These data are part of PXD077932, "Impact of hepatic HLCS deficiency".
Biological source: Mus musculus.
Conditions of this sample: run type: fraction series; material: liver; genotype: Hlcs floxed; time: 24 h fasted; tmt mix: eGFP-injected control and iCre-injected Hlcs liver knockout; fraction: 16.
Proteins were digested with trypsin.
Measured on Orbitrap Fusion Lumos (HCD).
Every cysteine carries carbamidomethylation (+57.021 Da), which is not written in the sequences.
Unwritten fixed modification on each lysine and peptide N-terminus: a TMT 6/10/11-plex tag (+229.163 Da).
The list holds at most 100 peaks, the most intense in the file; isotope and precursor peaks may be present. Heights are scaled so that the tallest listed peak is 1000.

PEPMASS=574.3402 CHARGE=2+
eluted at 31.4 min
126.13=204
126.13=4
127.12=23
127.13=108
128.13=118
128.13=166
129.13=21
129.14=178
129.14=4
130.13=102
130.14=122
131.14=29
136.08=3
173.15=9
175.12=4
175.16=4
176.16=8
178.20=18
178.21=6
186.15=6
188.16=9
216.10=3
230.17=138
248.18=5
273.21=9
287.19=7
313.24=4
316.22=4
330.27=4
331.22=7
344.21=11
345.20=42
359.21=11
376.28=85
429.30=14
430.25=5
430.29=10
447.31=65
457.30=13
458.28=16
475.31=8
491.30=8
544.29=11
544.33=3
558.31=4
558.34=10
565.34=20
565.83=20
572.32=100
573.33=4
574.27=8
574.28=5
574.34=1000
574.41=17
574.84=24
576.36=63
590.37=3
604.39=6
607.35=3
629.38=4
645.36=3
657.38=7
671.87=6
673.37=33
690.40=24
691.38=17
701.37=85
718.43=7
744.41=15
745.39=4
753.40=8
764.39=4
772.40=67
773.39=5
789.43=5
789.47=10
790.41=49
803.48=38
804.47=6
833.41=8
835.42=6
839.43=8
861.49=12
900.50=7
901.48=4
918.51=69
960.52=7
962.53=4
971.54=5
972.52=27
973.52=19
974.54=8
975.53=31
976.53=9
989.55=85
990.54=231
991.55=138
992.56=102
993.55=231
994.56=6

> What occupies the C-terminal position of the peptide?
Lysine (K)

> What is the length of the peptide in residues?
It contains 7 residues.

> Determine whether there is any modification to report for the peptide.
No reportable modification.

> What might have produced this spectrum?
* GGLDEAK (99%)

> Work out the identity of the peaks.
376.28 → y1
447.31 → y2
576.36 → y3
691.38 → y4
804.47 → y5
861.49 → y6
287.19 → b1
344.21 → b2
457.30 → b3
572.32 → b4
701.37 → b5
772.40 → b6
430.29 → y2-NH3
558.34 → y3-H2O
673.37 → y4-H2O
316.22 → a2
429.30 → a3
544.33 → a4
744.41 → a6
565.34 → prec-H2O(2+)
565.83 → prec-NH3(2+)
574.34 → prec(2+)
230.17 → tag ion
126.13 → reporter
126.13 → reporter
127.12 → reporter
127.13 → reporter
128.13 → reporter
128.13 → reporter
129.13 → reporter
129.14 → reporter
129.14 → reporter
130.13 → reporter
130.14 → reporter
131.14 → reporter
573.33 → b4 13C
574.84 → prec(2+) 13C